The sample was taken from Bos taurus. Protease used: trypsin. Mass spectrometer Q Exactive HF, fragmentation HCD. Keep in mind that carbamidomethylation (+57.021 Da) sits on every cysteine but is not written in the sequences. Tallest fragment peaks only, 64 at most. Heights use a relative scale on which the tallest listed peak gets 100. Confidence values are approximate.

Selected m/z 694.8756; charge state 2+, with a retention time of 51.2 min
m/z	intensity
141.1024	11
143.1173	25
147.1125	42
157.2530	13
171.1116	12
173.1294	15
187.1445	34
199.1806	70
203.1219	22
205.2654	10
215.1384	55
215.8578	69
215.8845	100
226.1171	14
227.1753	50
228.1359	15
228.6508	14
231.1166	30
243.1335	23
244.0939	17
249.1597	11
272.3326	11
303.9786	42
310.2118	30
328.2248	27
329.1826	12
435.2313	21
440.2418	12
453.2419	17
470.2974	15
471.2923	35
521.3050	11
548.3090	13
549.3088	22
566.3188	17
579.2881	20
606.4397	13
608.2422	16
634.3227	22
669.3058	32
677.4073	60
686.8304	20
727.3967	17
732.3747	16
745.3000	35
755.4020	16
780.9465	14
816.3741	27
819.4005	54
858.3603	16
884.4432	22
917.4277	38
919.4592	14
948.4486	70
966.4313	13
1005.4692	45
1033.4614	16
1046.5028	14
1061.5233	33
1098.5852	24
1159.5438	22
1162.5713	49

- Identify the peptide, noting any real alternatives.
  ILTLESM(ox)NPQVK (very high)

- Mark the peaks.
  147.1125: y1; 471.2923: y4; 732.3747: y6; 819.4005: y7; 948.4486: y8; 1061.5233: y9; 1162.5713: y10; 227.1753: b2; 328.2248: b3; 755.4020: y7-CH4SO; 884.4432: y8-CH4SO; 1098.5852: y10-CH4SO; 310.2118: b3-H2O; 199.1806: a2
Likely interfering peptide: MVLETFGGDGHAR (2+, m/z 695.33): 231.1166: b2; 669.3058: y7; 816.3741: y8; 917.4277: y9; 1159.5438: y11